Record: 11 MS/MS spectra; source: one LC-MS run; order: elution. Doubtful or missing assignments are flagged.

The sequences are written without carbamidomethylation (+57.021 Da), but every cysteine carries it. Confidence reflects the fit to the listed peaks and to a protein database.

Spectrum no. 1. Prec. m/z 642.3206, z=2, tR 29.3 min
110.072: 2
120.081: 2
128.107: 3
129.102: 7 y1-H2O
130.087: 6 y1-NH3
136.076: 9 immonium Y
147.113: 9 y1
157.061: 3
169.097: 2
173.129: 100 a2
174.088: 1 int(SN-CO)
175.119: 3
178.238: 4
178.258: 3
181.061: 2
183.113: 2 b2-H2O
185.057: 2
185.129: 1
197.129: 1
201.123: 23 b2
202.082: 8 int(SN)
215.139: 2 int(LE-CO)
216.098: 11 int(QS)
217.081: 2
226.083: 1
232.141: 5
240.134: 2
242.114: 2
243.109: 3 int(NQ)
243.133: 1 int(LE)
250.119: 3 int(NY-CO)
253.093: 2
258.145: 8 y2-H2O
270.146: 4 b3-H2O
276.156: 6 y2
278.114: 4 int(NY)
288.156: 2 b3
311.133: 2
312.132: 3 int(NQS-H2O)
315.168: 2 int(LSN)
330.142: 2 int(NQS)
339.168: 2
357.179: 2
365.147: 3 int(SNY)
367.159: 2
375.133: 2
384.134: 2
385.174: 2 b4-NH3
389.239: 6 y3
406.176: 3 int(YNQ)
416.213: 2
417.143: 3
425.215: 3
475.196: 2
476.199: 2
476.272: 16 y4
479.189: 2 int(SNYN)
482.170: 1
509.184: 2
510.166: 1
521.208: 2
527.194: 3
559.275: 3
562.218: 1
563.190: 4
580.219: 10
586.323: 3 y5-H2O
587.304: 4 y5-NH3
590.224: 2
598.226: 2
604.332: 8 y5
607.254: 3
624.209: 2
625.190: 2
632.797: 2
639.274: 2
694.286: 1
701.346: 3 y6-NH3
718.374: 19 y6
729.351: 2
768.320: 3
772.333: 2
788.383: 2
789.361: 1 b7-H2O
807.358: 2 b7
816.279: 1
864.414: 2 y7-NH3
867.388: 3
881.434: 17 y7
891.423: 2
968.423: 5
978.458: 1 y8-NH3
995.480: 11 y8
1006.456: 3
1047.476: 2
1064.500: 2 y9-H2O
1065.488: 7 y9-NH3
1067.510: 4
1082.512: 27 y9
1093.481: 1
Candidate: SLSNYNQSLEK isolated at M+1
Estimated probability: 99%

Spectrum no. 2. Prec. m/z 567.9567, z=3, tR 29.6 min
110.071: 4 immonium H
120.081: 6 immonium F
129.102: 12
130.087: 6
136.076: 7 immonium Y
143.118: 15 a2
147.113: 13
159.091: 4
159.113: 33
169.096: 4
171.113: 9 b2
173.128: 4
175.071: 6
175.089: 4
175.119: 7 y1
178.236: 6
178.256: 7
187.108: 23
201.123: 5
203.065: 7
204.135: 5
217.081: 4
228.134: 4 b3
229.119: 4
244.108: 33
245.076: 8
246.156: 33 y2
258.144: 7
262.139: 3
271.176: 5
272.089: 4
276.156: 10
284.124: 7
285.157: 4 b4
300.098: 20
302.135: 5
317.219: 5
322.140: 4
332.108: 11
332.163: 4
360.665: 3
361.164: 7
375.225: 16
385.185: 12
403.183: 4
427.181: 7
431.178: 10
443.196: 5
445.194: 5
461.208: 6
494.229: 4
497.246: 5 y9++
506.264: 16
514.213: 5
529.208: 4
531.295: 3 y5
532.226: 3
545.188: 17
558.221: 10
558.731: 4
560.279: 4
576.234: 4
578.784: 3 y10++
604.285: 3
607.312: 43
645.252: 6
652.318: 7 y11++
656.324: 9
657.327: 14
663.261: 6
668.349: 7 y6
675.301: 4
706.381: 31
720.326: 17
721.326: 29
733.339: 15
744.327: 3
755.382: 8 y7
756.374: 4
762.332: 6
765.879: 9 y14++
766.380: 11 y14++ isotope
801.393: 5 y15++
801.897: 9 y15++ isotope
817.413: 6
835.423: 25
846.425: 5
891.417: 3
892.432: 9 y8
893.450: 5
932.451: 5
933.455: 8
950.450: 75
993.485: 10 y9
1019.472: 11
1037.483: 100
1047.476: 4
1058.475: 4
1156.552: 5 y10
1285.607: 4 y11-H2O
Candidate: VAGGIFYTHSHVADAR isolated at M+1
Estimated probability: 99%

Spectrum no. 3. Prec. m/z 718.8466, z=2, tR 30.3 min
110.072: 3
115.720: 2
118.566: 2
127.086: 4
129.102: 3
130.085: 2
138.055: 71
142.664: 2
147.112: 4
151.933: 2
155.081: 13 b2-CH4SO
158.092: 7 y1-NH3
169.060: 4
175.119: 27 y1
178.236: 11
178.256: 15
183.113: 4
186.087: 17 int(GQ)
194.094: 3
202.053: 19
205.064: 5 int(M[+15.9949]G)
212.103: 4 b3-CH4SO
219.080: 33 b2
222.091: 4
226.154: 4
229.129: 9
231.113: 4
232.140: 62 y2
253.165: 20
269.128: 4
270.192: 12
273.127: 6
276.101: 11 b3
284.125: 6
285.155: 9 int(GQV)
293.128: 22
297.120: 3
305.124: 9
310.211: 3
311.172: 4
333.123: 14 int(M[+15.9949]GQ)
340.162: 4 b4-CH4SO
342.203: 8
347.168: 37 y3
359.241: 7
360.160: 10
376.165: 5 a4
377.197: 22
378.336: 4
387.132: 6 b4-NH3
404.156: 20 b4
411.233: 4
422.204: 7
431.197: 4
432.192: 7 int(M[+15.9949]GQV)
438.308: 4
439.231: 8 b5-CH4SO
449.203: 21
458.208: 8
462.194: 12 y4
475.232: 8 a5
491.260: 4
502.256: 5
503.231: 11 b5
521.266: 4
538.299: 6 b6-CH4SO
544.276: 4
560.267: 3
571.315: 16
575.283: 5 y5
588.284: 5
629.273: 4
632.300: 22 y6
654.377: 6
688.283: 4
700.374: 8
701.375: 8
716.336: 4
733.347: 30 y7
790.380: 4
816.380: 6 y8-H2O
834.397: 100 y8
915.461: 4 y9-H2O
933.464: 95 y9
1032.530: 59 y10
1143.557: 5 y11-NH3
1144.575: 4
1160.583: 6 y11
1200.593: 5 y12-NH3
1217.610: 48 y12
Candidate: AM[+15.9949]GQVVTTGIDDGR isolated at M+1
Estimated probability: 99%

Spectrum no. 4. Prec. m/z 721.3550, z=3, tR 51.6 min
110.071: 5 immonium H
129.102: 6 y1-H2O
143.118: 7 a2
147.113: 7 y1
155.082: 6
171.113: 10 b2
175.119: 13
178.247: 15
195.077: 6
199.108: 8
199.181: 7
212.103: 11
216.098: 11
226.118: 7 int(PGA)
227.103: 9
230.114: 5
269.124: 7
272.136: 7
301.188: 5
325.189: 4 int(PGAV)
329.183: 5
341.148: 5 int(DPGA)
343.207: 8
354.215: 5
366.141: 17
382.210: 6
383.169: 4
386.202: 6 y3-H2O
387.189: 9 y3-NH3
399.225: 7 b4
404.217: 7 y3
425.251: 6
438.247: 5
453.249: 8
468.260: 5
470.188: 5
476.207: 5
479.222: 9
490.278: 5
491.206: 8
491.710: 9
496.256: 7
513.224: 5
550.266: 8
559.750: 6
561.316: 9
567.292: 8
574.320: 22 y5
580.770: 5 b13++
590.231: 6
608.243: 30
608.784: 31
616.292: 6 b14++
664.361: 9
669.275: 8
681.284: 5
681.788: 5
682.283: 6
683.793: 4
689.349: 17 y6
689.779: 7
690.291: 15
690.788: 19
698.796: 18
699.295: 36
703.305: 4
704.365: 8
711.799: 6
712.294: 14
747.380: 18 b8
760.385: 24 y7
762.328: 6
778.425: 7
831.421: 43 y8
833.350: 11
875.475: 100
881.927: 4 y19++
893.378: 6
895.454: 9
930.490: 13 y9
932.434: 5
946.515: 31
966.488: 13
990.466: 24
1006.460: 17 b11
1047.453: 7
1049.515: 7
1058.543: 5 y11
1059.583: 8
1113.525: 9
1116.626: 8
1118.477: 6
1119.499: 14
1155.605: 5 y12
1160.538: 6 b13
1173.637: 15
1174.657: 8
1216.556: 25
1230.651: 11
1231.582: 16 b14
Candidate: IGIDPGHGGSDPGAVAADGLQEK isolated at M+1
Estimated probability: 99%

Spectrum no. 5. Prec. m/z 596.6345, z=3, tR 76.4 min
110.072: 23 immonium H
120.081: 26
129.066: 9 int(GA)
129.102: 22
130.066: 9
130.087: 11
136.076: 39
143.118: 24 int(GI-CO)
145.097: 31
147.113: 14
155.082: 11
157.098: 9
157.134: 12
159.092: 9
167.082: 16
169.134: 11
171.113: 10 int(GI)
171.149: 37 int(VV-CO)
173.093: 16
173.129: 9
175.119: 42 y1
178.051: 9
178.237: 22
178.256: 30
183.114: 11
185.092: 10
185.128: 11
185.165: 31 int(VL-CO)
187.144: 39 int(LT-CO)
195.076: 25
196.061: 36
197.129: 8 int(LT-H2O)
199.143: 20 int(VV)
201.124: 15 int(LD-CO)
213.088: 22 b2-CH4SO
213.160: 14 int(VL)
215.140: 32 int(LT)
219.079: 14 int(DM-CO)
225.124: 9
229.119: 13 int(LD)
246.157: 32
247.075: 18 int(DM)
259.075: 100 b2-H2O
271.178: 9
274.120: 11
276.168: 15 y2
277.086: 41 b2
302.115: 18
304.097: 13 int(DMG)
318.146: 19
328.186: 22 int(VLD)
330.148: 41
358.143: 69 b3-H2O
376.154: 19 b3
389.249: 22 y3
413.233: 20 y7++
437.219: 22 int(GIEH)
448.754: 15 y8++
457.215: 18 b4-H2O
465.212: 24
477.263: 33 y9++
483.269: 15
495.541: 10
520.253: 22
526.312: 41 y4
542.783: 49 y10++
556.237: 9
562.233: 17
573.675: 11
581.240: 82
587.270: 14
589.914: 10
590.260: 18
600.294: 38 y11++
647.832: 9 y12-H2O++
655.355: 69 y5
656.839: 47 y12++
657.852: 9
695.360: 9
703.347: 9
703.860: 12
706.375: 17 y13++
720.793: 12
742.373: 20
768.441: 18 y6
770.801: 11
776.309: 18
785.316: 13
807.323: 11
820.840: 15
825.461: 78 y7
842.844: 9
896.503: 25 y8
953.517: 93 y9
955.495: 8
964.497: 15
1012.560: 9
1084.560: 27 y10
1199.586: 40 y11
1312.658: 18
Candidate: EM[+15.9949]VVLDMGAGIEHLTR isolated at M+1
Estimated probability: 99%

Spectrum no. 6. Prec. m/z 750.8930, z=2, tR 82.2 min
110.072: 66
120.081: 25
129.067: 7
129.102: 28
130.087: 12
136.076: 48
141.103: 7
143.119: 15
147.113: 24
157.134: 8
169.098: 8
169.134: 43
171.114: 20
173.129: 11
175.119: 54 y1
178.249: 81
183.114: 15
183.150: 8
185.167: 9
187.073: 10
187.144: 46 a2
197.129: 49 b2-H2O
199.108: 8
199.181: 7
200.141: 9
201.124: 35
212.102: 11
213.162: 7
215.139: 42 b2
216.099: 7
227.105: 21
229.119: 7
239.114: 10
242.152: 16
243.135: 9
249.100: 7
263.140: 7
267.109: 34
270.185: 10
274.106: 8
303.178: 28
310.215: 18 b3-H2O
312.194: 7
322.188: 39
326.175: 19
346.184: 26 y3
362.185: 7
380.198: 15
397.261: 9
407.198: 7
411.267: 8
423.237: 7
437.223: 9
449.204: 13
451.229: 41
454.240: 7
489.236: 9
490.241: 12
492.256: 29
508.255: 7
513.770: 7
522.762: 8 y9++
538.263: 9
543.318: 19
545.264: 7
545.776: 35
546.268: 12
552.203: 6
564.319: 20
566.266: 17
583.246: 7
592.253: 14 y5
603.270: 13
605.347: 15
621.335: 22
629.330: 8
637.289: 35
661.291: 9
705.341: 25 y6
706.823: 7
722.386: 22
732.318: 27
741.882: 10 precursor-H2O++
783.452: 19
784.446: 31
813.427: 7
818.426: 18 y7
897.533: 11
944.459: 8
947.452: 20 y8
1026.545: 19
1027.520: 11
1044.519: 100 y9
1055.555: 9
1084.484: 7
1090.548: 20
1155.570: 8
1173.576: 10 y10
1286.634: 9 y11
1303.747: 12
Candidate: ITLEPEIIMN[+0.9840]GNR
Estimated probability: 95%

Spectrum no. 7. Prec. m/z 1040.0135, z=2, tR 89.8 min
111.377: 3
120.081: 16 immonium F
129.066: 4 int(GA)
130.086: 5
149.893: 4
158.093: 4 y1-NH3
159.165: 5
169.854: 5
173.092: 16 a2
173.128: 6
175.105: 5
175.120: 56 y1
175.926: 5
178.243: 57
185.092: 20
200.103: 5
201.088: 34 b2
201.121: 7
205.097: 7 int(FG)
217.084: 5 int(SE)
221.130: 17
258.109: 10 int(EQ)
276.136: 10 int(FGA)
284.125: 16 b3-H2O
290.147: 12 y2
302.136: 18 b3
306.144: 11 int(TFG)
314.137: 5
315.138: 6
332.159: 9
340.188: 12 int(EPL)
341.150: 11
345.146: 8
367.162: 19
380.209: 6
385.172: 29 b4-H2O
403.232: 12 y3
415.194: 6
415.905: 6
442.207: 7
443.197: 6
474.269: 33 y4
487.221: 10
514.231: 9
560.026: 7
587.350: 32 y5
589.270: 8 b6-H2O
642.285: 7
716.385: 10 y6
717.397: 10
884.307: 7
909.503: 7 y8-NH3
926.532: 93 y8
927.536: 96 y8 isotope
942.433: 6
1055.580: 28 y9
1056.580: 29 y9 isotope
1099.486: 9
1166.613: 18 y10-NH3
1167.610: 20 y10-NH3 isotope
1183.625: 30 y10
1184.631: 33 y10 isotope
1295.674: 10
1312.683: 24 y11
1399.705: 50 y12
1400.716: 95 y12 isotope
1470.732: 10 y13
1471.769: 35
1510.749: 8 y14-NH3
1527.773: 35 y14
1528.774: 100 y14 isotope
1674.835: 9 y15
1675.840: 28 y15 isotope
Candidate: AETTFGASEQEPLELALDR isolated at M+2
Estimated probability: 99%

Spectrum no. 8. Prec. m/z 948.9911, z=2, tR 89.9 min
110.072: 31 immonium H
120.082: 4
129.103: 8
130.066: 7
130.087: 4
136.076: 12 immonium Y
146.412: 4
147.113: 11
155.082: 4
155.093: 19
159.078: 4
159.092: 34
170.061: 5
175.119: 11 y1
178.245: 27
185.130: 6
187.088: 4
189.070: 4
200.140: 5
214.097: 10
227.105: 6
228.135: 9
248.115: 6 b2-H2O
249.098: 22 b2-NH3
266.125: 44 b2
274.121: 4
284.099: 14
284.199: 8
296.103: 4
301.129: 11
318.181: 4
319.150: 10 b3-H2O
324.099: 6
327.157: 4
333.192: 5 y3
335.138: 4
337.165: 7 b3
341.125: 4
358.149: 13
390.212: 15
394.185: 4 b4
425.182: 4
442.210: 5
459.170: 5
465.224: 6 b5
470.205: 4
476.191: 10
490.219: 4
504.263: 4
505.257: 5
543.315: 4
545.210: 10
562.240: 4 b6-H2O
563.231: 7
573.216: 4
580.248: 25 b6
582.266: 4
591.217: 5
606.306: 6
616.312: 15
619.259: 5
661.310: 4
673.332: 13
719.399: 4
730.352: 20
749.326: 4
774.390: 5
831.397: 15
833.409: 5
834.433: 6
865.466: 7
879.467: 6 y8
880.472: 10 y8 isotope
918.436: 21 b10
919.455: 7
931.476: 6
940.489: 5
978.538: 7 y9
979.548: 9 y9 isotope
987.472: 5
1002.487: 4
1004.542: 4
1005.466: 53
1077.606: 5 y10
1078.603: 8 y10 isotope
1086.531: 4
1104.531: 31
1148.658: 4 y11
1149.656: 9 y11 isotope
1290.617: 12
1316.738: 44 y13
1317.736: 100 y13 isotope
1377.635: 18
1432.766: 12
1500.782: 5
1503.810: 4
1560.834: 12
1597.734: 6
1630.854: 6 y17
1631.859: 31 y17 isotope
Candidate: HQAGADPAAVVYAAIQSAR isolated at M+1
Estimated probability: 99%

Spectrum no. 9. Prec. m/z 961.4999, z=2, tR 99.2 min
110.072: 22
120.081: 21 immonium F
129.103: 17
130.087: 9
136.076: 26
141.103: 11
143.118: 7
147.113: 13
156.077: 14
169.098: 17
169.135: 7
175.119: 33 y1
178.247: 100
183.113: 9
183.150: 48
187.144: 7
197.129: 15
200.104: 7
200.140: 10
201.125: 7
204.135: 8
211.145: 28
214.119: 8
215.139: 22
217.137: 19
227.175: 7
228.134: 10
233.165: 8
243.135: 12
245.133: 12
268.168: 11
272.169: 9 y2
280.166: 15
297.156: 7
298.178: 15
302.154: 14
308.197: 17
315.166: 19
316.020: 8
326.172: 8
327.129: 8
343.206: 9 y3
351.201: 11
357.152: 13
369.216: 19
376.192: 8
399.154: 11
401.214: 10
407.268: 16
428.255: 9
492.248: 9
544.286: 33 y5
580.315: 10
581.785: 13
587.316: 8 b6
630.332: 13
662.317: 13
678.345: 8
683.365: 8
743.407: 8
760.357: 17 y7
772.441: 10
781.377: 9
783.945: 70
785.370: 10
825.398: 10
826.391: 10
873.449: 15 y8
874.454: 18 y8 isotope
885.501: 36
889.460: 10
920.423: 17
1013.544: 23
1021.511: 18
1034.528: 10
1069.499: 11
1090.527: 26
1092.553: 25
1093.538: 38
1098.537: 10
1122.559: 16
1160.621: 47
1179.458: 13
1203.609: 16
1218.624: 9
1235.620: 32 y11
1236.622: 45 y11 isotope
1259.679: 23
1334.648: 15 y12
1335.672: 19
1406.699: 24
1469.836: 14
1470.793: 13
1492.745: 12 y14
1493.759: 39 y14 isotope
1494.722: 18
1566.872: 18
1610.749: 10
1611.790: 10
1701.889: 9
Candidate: FAPISAVNTFITDSNAPR isolated at M+1
Estimated probability: 90%

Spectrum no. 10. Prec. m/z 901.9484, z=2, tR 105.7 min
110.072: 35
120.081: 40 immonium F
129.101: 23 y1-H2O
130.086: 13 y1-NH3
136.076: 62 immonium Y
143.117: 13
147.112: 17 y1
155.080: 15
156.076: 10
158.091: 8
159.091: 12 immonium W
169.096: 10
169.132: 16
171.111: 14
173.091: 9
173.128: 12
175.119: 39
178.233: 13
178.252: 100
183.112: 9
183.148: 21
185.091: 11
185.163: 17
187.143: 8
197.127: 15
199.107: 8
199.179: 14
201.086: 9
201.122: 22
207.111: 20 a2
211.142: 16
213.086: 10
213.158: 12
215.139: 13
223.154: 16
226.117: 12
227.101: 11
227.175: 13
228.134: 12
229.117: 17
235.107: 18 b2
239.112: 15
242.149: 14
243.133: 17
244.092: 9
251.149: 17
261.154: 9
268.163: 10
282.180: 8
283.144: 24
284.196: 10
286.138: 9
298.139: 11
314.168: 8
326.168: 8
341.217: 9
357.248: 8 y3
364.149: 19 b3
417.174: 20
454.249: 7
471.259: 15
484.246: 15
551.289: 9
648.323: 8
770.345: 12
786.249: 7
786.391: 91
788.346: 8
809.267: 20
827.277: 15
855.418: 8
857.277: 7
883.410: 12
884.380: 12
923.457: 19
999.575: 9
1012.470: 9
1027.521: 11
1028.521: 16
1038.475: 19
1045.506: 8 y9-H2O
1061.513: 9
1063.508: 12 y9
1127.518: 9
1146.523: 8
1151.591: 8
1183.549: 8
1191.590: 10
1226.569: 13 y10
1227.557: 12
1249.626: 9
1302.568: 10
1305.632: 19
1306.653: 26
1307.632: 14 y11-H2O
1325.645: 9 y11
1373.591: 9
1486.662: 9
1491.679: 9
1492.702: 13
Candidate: YAELVYDGNWFSPLK isolated at M+1
Estimated probability: 90%

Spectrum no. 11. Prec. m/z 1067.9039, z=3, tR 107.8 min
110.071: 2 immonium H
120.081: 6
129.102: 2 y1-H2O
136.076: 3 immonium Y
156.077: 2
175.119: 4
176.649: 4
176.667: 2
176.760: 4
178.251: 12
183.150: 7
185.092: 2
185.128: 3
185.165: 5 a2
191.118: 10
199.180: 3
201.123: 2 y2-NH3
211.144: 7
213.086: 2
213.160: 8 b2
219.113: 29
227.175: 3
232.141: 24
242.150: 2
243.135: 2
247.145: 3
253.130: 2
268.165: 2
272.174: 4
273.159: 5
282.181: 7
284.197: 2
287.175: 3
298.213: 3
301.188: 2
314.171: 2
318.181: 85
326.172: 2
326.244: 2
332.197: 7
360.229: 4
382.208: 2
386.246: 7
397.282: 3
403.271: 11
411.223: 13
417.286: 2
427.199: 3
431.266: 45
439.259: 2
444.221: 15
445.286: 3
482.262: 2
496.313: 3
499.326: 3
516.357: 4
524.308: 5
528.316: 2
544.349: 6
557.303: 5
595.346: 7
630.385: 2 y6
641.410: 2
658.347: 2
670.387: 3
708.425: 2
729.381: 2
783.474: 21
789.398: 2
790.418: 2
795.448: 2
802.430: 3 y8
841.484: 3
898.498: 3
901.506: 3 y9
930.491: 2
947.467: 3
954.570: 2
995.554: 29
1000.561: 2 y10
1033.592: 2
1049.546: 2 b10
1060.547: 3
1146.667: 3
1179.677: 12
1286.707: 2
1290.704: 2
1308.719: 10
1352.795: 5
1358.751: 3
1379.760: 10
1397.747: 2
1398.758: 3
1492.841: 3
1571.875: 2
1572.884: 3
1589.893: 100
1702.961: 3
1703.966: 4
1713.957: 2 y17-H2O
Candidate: VLTYDSLVTGHPWAVLYGDLVVGDLLDAAK isolated at M+1
Estimated probability: 60%
Runners-up: something else, 40%

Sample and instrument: Species sampled: Moorella thermoacetica ATCC 39073. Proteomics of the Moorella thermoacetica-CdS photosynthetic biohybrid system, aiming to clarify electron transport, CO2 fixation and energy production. Recorded for this sample: strain: ATCC 39073. Cleaved with trypsin. For these measurements the instrument was Orbitrap Fusion Lumos and fragmentation was done by HCD.